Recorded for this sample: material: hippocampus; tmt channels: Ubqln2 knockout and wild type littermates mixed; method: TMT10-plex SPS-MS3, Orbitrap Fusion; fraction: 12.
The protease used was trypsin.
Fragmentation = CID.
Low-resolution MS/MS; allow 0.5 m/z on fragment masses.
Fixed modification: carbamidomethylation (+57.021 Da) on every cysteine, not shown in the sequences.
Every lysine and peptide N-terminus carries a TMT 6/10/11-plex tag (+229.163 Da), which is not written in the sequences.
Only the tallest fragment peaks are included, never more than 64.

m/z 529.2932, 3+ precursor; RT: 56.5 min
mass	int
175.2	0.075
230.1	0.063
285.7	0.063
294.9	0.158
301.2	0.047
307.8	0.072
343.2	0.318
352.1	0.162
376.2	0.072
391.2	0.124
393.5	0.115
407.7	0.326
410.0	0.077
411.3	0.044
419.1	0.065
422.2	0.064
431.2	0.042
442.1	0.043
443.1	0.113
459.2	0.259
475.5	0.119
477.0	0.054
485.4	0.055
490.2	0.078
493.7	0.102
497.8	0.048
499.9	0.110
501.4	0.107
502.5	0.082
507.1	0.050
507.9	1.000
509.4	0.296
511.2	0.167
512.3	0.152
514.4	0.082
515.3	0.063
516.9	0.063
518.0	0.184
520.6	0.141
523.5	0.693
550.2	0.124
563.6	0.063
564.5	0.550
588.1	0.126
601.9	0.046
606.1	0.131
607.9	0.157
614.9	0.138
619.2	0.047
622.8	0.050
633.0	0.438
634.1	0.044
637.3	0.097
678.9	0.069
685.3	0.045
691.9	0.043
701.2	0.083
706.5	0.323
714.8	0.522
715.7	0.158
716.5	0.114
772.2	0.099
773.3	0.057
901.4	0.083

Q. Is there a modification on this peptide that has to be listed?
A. No modifications to list.

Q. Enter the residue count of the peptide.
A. 11 residues long.

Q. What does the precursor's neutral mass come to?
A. 1584.858 Da; that is (m/z − 1.00728) times 3.

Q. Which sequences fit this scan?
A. {"AIRDEAIEHFR": 0.99}

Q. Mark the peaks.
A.
175.2: y1+
230.1: y3++
294.9: y4++
301.2: b1+
343.2: b4++
407.7: b5++
459.2: y3+
499.9: b7++ or y8-H2O++
523.5: prec-H2O+++
564.5: b8++
588.1: y4+
633.0: b9++
685.3: b4+
701.2: y5+
706.5: b10++
901.4: y7+